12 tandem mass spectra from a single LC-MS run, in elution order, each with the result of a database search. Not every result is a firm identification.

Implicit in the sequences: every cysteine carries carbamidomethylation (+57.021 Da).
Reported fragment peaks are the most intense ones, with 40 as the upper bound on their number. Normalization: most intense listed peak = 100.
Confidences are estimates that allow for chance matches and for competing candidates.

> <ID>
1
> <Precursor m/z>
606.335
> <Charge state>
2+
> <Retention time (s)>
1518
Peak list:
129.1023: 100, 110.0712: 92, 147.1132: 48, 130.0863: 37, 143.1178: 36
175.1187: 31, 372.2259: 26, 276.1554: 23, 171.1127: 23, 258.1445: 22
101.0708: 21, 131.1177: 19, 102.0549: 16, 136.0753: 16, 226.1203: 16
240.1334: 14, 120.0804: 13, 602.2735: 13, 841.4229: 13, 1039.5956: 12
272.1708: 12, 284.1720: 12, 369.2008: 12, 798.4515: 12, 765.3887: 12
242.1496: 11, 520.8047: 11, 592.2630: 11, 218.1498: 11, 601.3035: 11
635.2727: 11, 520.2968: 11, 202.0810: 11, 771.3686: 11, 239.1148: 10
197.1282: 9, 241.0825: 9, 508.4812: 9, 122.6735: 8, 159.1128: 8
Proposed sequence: no reliable match

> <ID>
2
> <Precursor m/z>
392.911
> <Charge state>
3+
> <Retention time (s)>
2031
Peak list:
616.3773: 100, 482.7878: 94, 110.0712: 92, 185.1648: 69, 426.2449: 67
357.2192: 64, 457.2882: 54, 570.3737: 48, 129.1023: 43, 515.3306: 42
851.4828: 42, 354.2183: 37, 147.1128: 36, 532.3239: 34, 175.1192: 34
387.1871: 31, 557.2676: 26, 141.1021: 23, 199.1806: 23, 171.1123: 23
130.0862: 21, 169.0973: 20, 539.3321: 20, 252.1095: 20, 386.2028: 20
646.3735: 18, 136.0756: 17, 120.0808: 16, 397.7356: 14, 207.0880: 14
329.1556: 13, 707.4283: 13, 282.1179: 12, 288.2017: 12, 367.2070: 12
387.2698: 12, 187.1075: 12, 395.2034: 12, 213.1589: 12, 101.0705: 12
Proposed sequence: VIVASHLGRPK [98%]
Identified fragments:
m/z 482.7878: y_9++
m/z 110.0712: imm H
m/z 185.1648: a_2
m/z 457.2882: y_4
m/z 570.3737: y_5
m/z 129.1023: y_1-H2O
m/z 354.2183: y_6++
m/z 147.1128: y_1
m/z 130.0862: y_1-NH3
m/z 539.3321: y_10++
m/z 397.7356: y_7++
m/z 707.4283: y_6
m/z 395.2034: int VASH
m/z 213.1589: b_2

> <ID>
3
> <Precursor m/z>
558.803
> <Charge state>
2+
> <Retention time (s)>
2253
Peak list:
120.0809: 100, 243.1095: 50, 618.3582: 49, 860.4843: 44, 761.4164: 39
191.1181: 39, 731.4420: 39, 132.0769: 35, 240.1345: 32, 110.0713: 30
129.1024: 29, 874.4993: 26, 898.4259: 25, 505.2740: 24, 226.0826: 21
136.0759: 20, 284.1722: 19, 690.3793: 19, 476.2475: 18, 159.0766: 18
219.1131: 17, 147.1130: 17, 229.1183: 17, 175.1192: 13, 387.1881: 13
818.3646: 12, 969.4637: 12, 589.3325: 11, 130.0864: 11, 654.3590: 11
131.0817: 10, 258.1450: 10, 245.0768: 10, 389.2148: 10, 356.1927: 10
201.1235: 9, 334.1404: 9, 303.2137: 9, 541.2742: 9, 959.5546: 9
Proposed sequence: NQIATLSGGQK [99%]
Identified fragments:
m/z 243.1095: b_2
m/z 761.4164: y_8
m/z 129.1024: y_1-H2O
m/z 874.4993: y_9
m/z 226.0826: b_2-NH3
m/z 690.3793: y_7
m/z 476.2475: y_5
m/z 147.1130: y_1
m/z 589.3325: y_6
m/z 130.0864: y_1-NH3
m/z 258.1450: y_2-NH3
m/z 389.2148: y_4
m/z 356.1927: b_3

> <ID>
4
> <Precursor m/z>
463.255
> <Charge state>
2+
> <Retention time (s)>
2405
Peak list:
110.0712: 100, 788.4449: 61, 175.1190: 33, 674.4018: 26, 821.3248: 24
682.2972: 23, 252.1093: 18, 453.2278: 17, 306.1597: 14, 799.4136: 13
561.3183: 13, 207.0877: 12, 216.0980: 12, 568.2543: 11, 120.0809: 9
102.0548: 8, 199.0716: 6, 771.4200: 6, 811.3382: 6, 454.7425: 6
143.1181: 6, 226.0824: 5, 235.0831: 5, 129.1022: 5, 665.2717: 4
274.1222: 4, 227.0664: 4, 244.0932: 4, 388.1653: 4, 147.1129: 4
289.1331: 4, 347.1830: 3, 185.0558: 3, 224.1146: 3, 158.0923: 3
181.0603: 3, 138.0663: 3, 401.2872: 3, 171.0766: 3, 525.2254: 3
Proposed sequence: HNICLLR [95%]
Identified fragments:
m/z 110.0712: imm H
m/z 788.4449: y_6
m/z 175.1190: y_1
m/z 674.4018: y_5
m/z 252.1093: b_2
m/z 561.3183: y_4
m/z 771.4200: y_6-NH3
m/z 454.7425: precursor-NH3++
m/z 235.0831: b_2-NH3
m/z 274.1222: int IC
m/z 388.1653: int NIC
m/z 347.1830: b_3-H2O
m/z 224.1146: a_2
m/z 158.0923: y_1-NH3
m/z 401.2872: y_3
m/z 525.2254: b_4

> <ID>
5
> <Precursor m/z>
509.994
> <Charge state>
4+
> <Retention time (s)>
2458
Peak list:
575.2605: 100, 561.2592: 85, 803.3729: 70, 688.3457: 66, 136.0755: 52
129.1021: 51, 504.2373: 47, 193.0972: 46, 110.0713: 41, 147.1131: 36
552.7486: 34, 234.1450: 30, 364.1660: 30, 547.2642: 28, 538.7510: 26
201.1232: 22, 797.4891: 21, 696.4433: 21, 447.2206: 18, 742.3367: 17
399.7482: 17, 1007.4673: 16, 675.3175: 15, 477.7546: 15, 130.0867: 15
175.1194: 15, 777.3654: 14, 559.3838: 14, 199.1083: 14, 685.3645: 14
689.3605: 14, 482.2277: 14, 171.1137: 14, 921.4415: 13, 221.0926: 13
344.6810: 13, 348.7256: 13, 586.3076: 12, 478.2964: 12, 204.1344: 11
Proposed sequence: unidentified

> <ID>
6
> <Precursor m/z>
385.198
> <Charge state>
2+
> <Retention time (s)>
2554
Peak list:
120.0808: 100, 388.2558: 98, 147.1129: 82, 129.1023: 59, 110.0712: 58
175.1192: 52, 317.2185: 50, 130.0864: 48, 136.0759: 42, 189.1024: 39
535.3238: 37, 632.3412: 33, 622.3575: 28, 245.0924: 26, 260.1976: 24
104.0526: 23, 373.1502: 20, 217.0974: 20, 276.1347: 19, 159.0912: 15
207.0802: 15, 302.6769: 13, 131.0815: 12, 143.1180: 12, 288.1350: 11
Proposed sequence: M[Oxidation]SFAGLK [50%]; M[Oxidation]SFAGIK [50%]
The I/L forms fit the peaks equally well.
Identified fragments, assuming the first:
m/z 120.0808: imm F
m/z 388.2558: y_4
m/z 147.1129: y_1
m/z 129.1023: y_1-H2O
m/z 317.2185: y_3
m/z 130.0864: y_1-NH3
m/z 535.3238: y_5
m/z 622.3575: y_6
m/z 260.1976: y_2
m/z 104.0526: imm M
m/z 276.1347: int FAG
m/z 207.0802: a_2
m/z 302.6769: y_6-H2O++

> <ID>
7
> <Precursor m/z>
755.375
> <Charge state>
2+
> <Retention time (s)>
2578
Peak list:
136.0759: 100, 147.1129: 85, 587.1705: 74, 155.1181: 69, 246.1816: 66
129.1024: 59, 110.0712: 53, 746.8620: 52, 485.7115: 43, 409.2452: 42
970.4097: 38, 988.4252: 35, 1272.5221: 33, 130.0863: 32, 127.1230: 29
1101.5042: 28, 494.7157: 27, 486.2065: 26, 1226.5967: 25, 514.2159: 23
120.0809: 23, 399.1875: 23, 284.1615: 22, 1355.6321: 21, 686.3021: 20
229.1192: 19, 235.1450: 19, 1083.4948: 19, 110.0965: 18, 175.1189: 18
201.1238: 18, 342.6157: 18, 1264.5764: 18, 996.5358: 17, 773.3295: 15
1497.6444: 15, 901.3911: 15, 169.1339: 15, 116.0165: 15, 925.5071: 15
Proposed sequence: none found

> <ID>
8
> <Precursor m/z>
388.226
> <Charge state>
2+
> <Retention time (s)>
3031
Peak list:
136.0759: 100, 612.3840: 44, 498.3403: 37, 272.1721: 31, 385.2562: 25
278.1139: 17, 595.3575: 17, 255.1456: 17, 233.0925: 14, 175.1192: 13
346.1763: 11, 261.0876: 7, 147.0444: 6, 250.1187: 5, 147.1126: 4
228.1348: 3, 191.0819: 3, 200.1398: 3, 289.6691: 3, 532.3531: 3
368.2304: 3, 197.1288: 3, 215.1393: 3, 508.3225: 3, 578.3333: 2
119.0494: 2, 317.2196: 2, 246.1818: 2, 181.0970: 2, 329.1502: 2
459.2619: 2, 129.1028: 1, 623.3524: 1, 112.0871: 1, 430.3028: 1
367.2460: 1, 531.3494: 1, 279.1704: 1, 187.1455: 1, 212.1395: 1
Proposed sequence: GYGILPR [40%]; YGGILPR [5%]
These differ by one swap of neighbours.
Identified fragments, assuming the first:
m/z 136.0759: imm Y
m/z 498.3403: y_4
m/z 272.1721: y_2
m/z 385.2562: y_3
m/z 278.1139: b_3
m/z 255.1456: y_2-NH3
m/z 175.1192: y_1
m/z 250.1187: a_3
m/z 368.2304: y_3-NH3
m/z 112.0871: imm R-NH3
m/z 367.2460: y_3-H2O

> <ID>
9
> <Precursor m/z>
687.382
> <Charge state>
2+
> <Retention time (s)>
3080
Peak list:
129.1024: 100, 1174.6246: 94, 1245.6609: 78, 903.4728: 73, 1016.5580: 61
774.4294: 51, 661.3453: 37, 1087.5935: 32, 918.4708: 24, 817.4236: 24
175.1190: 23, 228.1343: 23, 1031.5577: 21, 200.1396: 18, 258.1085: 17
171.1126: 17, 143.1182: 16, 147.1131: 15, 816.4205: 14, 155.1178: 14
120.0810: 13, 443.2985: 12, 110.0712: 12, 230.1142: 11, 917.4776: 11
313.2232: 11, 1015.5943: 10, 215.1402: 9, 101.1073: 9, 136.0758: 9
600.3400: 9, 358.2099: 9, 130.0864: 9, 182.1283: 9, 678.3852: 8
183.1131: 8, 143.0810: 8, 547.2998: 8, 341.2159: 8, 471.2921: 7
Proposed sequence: KASALDINMIAAR [98%]
Identified fragments:
m/z 1174.6246: y_11
m/z 1245.6609: y_12
m/z 903.4728: y_8
m/z 1016.5580: y_9
m/z 1087.5935: y_10
m/z 175.1190: y_1
m/z 228.1343: int IN
m/z 200.1396: b_2
m/z 443.2985: a_5
m/z 230.1142: int ASA
m/z 101.1073: a_1
m/z 358.2099: b_4
m/z 182.1283: b_2-H2O
m/z 183.1131: b_2-NH3
m/z 143.0810: int AA
m/z 471.2921: b_5

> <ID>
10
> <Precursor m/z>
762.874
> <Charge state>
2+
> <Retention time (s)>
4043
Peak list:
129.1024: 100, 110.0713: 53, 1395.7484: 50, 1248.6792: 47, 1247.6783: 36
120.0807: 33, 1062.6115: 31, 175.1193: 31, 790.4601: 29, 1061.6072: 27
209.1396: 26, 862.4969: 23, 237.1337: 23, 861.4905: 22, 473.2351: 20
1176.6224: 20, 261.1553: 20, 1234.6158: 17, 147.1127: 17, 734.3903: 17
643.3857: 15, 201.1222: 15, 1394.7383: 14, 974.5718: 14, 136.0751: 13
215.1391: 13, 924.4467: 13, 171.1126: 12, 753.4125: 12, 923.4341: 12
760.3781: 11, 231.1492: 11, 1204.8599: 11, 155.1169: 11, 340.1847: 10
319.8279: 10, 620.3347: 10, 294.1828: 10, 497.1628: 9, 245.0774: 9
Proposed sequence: none found

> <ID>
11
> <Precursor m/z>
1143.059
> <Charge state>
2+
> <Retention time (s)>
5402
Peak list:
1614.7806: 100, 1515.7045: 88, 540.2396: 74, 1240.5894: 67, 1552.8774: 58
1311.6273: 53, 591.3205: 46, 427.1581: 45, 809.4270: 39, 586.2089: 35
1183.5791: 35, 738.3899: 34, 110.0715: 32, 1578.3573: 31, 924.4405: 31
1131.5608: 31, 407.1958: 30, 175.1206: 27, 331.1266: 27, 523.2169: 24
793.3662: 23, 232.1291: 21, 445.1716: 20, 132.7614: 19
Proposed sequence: INDNTIVGFAGSTADAFALMEK [90%]
Identified fragments:
m/z 1614.7806: y_16
m/z 1515.7045: y_15
m/z 540.2396: b_5-H2O
m/z 1240.5894: y_12
m/z 1311.6273: y_13
m/z 591.3205: y_5
m/z 809.4270: y_7
m/z 1183.5791: y_11
m/z 738.3899: y_6
m/z 924.4405: y_8
m/z 407.1958: y_3
m/z 331.1266: int DNT
m/z 445.1716: int NDNT

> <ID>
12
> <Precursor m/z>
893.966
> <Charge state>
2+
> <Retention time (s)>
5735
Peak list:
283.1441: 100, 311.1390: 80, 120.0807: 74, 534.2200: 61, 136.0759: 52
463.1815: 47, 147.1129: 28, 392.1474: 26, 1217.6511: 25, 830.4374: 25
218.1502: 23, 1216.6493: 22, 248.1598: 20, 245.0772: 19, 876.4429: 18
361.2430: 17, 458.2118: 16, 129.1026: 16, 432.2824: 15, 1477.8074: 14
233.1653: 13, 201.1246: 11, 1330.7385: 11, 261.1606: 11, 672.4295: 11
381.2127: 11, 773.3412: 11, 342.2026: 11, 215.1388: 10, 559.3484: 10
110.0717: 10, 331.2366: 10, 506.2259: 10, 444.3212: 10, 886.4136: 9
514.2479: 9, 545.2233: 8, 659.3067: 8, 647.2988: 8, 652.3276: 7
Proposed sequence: FYFLSNDDLLDLLAK [50%]; FYFLSNDDLLDILAK [50%]
The I/L forms fit the peaks equally well.
Identified fragments, assuming the first:
m/z 283.1441: a_2
m/z 311.1390: b_2
m/z 120.0807: imm F
m/z 136.0759: imm Y
m/z 147.1129: y_1
m/z 1217.6511: y_11 isotope
m/z 218.1502: y_2
m/z 1216.6493: y_11
m/z 458.2118: b_3
m/z 129.1026: y_1-H2O
m/z 233.1653: int FL-CO
m/z 201.1246: y_2-NH3
m/z 261.1606: int FL
m/z 672.4295: y_6
m/z 342.2026: int DLL
m/z 559.3484: y_5
m/z 331.2366: y_3
m/z 444.3212: y_4

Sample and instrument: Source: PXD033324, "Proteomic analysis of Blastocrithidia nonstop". Proteomic analysis of the trypanosomatid Blastocrithidia nonstop (strain p57), which uses an unusual genetic code, was carried out to confirm that in-frame stop codons are translated. there are no comparison groups. Cell pellets lysed in SDT buffer, FASP digestion with trypsin; nanoLC on C18 (100 min gradient) coupled to an Orbitrap Elite, data-dependent top 10 HCD MS/MS. The sample: organism: Blastocrithidia nonstop; strain: p57; material: cells; extract: tryptic peptides (FASP). Digestion protease: trypsin. Instrument and fragmentation method: LTQ Orbitrap Elite, HCD.